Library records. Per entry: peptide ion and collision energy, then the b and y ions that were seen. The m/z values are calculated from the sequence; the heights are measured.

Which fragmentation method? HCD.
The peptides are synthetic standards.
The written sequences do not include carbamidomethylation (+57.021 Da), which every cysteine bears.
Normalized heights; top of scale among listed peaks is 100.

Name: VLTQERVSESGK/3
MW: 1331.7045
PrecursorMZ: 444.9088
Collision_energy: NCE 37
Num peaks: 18
147.113 48 y1
204.134 57 y2
213.160 19 b2
291.166 67 y3
314.207 2 b3
381.709 3 y7(2+)
420.209 6 y4
446.230 5 y8(2+)
507.241 16 y5
510.259 16 y9(2+)
560.783 100 y10(2+)
606.309 10 y6
617.325 33 y11(2+)
727.410 2 b6
762.410 9 y7
891.453 27 y8
1019.512 17 y9
1120.559 9 y10

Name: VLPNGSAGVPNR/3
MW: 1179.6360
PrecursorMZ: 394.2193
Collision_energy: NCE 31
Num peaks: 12
175.119 56 y1
193.611 21 y3(2+)
213.160 17 b2
243.145 3 y4(2+)
289.162 10 y2
386.215 100 y3
485.283 5 y4
542.305 16 y5
613.342 3 y6
696.367 3 b8
757.395 5 y8
871.438 11 y9

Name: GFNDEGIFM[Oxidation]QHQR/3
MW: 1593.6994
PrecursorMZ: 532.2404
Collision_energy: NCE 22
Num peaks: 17
175.119 1 y1
205.097 15 b2
303.178 1 y2
319.140 3 b3
358.169 1 y5(2+)
431.703 7 y6(2+)
434.167 2 b4
440.236 1 y3
488.245 2 y7(2+)
516.756 25 y8(2+)
563.210 1 b5
568.295 1 y4
581.277 14 y9(2+)
638.791 31 y10(2+)
695.812 100 y11(2+)
715.330 1 y5
862.399 2 y6

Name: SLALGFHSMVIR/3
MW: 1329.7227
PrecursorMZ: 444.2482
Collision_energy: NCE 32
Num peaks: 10
175.119 45 y1
201.123 83 b2
288.203 24 y2
371.705 59 y6(2+)
473.750 37 y8(2+)
530.292 48 y9(2+)
565.811 27 y10(2+)
605.344 100 y5
742.403 52 y6
946.493 43 y8

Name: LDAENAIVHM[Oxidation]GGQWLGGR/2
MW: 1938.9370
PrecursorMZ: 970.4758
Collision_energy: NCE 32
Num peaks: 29
175.119 7 y1
229.118 19 b2
289.162 44 y3
300.155 21 b3
402.246 26 y4
429.198 6 b4
543.241 6 b5
557.764 21 y10(2+)
588.325 29 y5
607.298 11 y11(2+)
614.278 83 b6
663.840 6 y12(2+)
699.359 19 y13(2+)
716.384 6 y6
727.362 28 b7
756.380 11 y14(2+)
773.405 11 y7
826.430 13 b8
830.427 90 y8
856.420 35 y16(2+)
913.934 4 y17(2+)
963.489 29 b9
977.462 50 y9
1110.525 6 b10
1114.521 100 y10
1213.589 73 y11
1326.674 25 y12
1397.711 14 y13
1511.754 6 y14

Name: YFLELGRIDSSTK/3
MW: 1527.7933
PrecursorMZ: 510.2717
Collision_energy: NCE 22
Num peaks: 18
147.113 1 y1
248.160 1 y2
311.139 16 b2
403.722 1 y7(2+)
422.225 2 y4
424.223 2 b3
432.233 3 y8(2+)
440.240 1 b7(2+)
488.775 6 y9(2+)
537.251 1 y5
553.296 16 y10(2+)
554.295 1 b9(2+)
609.838 100 y11(2+)
650.336 1 y6
666.350 1 b5
683.372 25 y12(2+)
723.371 1 b6
976.542 1 y9

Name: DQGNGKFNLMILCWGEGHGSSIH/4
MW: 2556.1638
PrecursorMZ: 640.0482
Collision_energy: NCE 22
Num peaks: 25
156.077 24 y1
244.093 24 b2
301.114 4 b3
409.505 3 y11(3+)
431.196 4 b8(2+)
440.699 6 y9(2+)
447.200 8 y12(3+)
484.894 15 y13(3+)
487.738 24 b9(2+)
533.739 12 y10(2+)
553.258 12 b10(2+)
566.269 3 y15(3+)
609.800 16 b11(2+)
613.754 49 y11(2+)
666.342 5 b12(2+)
670.296 67 y12(2+)
715.012 6 y19(3+)
726.838 62 y13(2+)
753.026 5 y20(3+)
772.033 100 y21(3+)
792.358 29 y14(2+)
848.900 5 y15(2+)
861.385 5 b8
974.469 10 b9
1105.510 9 b10

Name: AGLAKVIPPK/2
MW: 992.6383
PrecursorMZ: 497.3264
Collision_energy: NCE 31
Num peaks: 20
129.066 4 b2
147.113 17 y1
242.150 17 b3
244.166 37 y2
313.187 8 b4
327.221 1 b7(2+)
341.218 100 y3
375.747 10 b8(2+)
376.755 7 y7(2+)
433.297 9 y8(2+)
441.282 7 b5
454.302 8 y4
461.808 13 y9(2+)
540.350 24 b6
553.371 6 y5
653.434 64 b7
681.466 12 y6
750.487 11 b8
752.503 16 y7
865.587 3 y8